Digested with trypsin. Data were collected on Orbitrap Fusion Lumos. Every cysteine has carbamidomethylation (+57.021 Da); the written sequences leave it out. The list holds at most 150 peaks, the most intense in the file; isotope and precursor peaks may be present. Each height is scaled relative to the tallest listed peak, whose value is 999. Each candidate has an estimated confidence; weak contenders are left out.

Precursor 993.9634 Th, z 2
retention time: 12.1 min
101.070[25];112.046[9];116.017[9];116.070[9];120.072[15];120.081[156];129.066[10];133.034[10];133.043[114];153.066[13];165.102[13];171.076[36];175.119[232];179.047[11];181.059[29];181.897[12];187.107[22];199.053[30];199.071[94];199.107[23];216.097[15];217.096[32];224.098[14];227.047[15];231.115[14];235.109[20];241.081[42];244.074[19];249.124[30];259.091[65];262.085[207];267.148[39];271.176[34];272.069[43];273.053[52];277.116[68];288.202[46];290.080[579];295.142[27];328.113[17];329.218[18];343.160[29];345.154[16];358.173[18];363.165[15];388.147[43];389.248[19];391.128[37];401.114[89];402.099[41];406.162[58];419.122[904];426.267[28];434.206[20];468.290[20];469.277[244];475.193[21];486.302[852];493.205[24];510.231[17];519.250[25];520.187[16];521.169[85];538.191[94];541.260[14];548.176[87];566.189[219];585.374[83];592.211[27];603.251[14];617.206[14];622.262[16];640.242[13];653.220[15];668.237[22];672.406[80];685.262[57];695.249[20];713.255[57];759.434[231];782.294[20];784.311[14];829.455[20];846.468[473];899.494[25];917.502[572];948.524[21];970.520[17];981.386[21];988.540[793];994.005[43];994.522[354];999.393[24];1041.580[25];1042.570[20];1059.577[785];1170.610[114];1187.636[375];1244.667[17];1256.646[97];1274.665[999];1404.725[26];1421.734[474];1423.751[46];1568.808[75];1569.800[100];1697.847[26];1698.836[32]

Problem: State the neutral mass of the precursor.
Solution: The calculation (m/z − 1.00728) × 2 returns 1985.912 Da.

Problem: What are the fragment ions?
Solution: 101.070 is Imm-Q; 120.081 is Imm-F; 133.043 is a(1); 175.119 is y(1); 187.107 is int SV; 199.107 is int PT; 216.097 is int SQ; 217.096 is int FS-H2O; 235.109 is int FS; 241.081 is int EE-H2O; 249.124 is int EF-CO; 259.091 is int EE; 262.085 is a(2); 267.148 is int FF-CO; 271.176 is y(2)-NH3; 272.069 is b(2)-H2O; 277.116 is int EF; 288.202 is y(2); 290.080 is b(2); 295.142 is int FF; 345.154 is int FSQ-H2O; 358.173 is int SQAA; 363.165 is int FSQ; 388.147 is int EEF-H2O; 389.248 is y(3); 391.128 is a(3); 401.114 is b(3)-H2O; 406.162 is int EEF; 419.122 is b(3); 434.206 is int FSQA; 468.290 is y(4)-H2O; 469.277 is y(4)-NH3; 486.302 is y(4); 510.231 is int FFSQ; 538.191 is a(4); 548.176 is b(4)-H2O; 566.189 is b(4); 585.374 is y(5); 672.406 is y(6); 685.262 is a(5); 695.249 is b(5)-H2O; 713.255 is b(5); 759.434 is y(7); 846.468 is y(8); 899.494 is y(9)-H2O; 917.502 is y(9); 970.520 is y(10)-H2O; 988.540 is y(10); 999.393 is b(8); 1059.577 is y(11); 1170.610 is y(12)-NH3; 1187.636 is y(12); 1256.646 is y(13)-H2O; 1274.665 is y(13); 1421.734 is y(14); 1568.808 is y(15); 1569.800 is y(15) isotope; 1697.847 is y(16); 1698.836 is y(16) isotope

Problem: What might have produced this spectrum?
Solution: CEEFFSQAAASSSVPTLR
Confidence in the match: very strong
Alternatives: -